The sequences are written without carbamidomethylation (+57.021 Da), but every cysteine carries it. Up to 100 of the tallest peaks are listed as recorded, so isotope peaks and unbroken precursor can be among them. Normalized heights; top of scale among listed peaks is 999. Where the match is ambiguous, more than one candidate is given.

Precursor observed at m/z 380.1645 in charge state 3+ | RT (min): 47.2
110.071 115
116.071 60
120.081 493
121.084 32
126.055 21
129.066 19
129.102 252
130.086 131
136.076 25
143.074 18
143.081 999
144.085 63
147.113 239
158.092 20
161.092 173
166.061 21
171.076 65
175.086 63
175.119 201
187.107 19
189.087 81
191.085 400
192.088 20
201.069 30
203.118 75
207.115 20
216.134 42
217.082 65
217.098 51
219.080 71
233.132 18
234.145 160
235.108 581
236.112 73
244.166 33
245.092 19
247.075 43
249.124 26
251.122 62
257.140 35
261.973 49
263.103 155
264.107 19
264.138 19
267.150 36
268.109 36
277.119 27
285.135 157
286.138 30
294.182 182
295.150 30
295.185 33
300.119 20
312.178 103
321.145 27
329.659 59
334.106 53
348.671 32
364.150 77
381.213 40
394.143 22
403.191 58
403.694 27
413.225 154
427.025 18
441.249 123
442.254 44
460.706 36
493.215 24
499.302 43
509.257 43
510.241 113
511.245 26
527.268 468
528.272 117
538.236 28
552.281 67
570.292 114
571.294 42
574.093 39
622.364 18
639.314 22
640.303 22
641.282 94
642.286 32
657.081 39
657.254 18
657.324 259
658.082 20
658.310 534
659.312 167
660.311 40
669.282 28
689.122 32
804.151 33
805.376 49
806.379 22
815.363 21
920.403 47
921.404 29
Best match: SMDFMNTHR [very strong, 99%]
Modifications: none
Elemental formula: C46H71N15O15S2
Error: +1.9 ppm
Precursor neutral mass: 1137.472 Da
Residues the ladder does not order: S1-M2
Peaks accounted for: 110.071 = immonium H; 120.081 = immonium F; 121.084 = immonium F isotope; 158.092 = y(1)-17; 175.119 = y(1); 191.085 = a(2); 192.088 = a(2) isotope; 201.069 = b(2)-18; 207.115 = y(3)(2+); 219.080 = b(2); 264.138 = y(4)(2+); 295.150 = y(2)-17; 312.178 = y(2); 321.145 = y(5)-17(2+); 329.659 = y(5)(2+); 334.106 = b(3); 394.143 = internal MDF; 403.191 = y(6)(2+); 403.694 = y(6)(2+) isotope; 413.225 = y(3); 460.706 = y(7)(2+); 509.257 = y(4)-18; 510.241 = y(4)-17; 511.245 = y(4)-17 isotope; 527.268 = y(4); 528.272 = y(4) isotope; 640.303 = y(5)-18; 641.282 = y(5)-17; 642.286 = y(5)-17 isotope; 658.310 = y(5); 659.312 = y(5) isotope; 660.311 = y(5) 2nd isotope; 805.376 = y(6); 806.379 = y(6) isotope; 920.403 = y(7); 921.404 = y(7) isotope

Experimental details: Digestion: trypsin. Fragmentation: HCD; instrument: Orbitrap Exploris 480.